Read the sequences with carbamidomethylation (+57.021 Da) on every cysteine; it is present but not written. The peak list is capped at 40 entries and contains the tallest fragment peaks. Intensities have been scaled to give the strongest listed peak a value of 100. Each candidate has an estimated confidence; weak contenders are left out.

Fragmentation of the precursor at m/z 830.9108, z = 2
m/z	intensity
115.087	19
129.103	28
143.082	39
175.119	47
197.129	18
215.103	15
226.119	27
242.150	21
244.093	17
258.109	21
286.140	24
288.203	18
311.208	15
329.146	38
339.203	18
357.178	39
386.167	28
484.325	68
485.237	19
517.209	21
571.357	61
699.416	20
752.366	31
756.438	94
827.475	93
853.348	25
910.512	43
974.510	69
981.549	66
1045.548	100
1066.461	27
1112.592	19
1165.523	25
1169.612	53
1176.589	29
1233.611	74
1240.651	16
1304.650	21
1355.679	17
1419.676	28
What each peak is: y1 +R (175.119), y2 +L (288.203), y4 +PV (484.325), y5 +S (571.357), y6 +Q (699.416), y7 +G (756.438), y8 +A (827.475), y9 +M[Oxidation] (974.510), y10 +A (1045.548), y11 +M (1176.589), y12 +G (1233.611), y13 +A (1304.650), y14 +D (1419.676), b2 +AA (143.082), b3 +V (242.150), b4 +D (357.178), b6 +AG (485.237), y9-CH4SO (910.512), y10-CH4SO (981.549), y11-CH4SO (1112.592), y12-CH4SO (1169.612), y13-CH4SO (1240.651), y14-CH4SO (1355.679), a2 (115.087), PV internal (197.129), VD internal (215.103), DAG internal (244.093), AVD internal (286.140)
Top candidate: AAVDAGMAM[Oxidation]AGQSPVLR
P(correct): 99%
Mods: oxidation on M9; Chemical formula: C68H117N21O23S2; Calculated monoisotopic mass: 1659.8073 Da; Mass error: -0.1 ppm; Matched intensity: 79%; Bonds covered: 14 of 16; Protein: Polypyrimidine tract-binding protein 1 (PTBP1, P26599); Protein's organism: Homo sapiens; Measured neutral mass: 1659.807 Da; Residues whose order the peaks leave open: P14-V15

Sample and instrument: Sample species: Homo sapiens. Recorded for this sample: material: bladder tissue; method: LC-MS/MS, Q Exactive HF. How were the ions fragmented? By HCD.